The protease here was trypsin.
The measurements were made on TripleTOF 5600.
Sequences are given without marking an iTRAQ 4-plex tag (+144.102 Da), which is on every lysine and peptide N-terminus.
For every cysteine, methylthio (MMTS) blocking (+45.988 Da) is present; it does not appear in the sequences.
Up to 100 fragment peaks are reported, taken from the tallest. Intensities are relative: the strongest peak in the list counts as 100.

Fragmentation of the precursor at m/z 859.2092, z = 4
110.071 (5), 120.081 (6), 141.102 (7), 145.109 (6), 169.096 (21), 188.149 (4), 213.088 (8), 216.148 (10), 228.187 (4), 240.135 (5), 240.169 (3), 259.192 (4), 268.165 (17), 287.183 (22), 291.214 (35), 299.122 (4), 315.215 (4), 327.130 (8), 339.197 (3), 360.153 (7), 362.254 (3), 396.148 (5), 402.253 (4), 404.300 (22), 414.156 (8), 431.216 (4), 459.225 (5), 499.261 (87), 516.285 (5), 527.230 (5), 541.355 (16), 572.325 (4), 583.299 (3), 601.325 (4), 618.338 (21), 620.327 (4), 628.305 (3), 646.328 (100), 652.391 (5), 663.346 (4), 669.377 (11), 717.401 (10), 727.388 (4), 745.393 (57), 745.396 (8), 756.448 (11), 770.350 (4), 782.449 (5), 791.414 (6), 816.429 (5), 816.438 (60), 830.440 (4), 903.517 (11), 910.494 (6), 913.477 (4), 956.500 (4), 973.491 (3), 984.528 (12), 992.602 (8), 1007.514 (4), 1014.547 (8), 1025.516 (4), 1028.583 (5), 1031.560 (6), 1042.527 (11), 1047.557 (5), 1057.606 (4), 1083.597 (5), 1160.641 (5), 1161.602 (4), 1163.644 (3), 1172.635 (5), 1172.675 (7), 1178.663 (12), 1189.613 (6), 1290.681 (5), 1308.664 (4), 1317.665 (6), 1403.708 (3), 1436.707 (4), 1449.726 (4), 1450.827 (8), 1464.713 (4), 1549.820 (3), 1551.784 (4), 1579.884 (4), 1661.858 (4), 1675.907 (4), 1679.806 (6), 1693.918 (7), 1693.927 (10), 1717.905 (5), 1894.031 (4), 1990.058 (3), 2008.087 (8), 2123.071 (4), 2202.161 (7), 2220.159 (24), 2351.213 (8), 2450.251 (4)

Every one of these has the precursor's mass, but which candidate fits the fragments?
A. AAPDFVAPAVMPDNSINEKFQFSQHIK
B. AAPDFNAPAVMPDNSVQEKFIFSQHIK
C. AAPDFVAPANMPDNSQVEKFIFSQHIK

Best fit: A

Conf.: near certain
Peak labels:
291.214,y1
404.300,y2
541.355,y3
756.448,y5
903.517,y6
1031.560,y7
516.285,y7++
1178.663,y8
1450.827,y9
1579.884,y10
1693.927,y11
1894.031,y13
2008.087,y14
2123.071,y15
2220.159,y16
2351.213,y17
2450.251,y18
216.148,b1
287.183,b2
499.261,b4
646.328,b5
745.396,b6
816.438,b7
913.477,b8
984.528,b9
1083.597,b10
652.391,y4-NH3
1014.547,y7-NH3
1160.641,y8-H2O
1161.602,y8-NH3
717.401,y9-NH3++
1675.907,y11-H2O
1990.058,y14-H2O
2202.161,y16-H2O
727.388,b6-H2O
188.149,a1
259.192,a2
618.338,a5
141.102,int. AP-CO
169.096,int. AP
213.088,int. PD
240.135,int. APA
268.165,int. VAP
327.130,int. PDN
360.153,int. PDF
459.225,int. PDFV
110.071,immonium H
120.081,immonium F
145.109,intact tag